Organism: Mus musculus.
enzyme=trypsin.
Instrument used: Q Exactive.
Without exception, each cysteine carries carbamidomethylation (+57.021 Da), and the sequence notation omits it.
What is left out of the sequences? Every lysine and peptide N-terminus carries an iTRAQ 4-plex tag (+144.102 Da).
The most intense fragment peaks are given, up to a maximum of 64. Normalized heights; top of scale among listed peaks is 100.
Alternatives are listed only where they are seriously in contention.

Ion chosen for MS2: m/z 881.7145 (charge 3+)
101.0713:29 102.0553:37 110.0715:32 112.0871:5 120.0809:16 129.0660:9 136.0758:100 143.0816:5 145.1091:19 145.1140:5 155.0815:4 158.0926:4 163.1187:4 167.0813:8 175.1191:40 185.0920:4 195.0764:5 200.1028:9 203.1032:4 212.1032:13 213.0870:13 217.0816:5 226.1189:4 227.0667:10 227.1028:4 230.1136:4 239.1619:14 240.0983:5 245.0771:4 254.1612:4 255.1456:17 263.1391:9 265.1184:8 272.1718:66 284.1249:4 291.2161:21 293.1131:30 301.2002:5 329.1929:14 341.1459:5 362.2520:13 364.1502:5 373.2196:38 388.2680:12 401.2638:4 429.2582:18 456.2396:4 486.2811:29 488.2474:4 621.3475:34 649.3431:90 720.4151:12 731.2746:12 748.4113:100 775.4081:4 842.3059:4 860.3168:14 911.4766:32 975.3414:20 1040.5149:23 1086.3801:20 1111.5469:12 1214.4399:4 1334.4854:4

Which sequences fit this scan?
{"VGQGYVYEAAQTEQDEY(ph)DTPR": "firm"}

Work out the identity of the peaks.
  136.0758 imm. Y
  748.4113 b(6)
  649.3431 b(5)
  272.1718 y(2)
  175.1191 y(1)
  373.2196 y(3)
  102.0553 imm. E
  621.3475 a(5)
  911.4766 b(7)
  293.1131 internal YE
  101.0713 imm. Q
  486.2811 b(4)
  1040.5149 b(8)
  1086.3801 y(8)-NH3
  975.3414 y(7)
  145.1091 tag ion
  429.2582 b(3)
  255.1456 y(2)-NH3
  860.3168 y(6)
  212.1032 internal QT-H2O
  720.4151 a(6)
  1111.5469 b(9)
  731.2746 y(5)
  227.0667 internal DE-H2O
  200.1028 internal AQ
  263.1391 internal YV
  265.1184 internal YE-CO
  143.0816 internal AA
  217.0816 internal DT
  301.2002 b(2)
  364.1502 internal YEA
  112.0871 imm. R-NH3
  401.2638 a(3)
  230.1136 internal QT
  1214.4399 y(9)-H2O
  245.0771 internal DE
  842.3059 y(6)-H2O
  488.2474 y(4)
  254.1612 y(2)-H2O
  158.0926 y(1)-NH3

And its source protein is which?
Breast cancer anti-estrogen resistance protein 1 (Bcar1, Q61140), residues 222 to 242.

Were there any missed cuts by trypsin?
No missed sites.

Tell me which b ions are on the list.
b2, b3, b4, b5, b6, b7, b8 and b9.

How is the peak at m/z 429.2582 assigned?
The ion observed at m/z 429.2582 is b(3). It represents the first 3 residues (VGQ), charge 1+.